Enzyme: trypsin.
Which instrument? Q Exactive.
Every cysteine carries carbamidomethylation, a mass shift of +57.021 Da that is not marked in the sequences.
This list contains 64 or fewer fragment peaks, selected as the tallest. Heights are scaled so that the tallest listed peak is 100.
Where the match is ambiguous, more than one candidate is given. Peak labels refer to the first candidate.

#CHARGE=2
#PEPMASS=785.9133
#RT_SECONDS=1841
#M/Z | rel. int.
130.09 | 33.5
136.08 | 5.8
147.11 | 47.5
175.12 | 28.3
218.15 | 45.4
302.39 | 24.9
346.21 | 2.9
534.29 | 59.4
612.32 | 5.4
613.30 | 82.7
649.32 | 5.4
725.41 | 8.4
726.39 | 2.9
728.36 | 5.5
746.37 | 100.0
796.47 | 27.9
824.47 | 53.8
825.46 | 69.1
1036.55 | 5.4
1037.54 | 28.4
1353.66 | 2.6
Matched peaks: y1 = 147.11, y2 = 218.15, y4 = 346.21, y6 = 534.29, y7 = 649.32, y8 = 746.37, b7 = 613.30, b8 = 726.39, b9 = 825.46, b11 = 1037.54, b15 = 1353.66, y1-NH3 = 130.09, y8-H2O = 728.36
Call: ARAGAAN(deam)IVPN(deam)STGAAK (good)
Chemical formula: C65H111N21O24
Bond coverage: 8 of 16
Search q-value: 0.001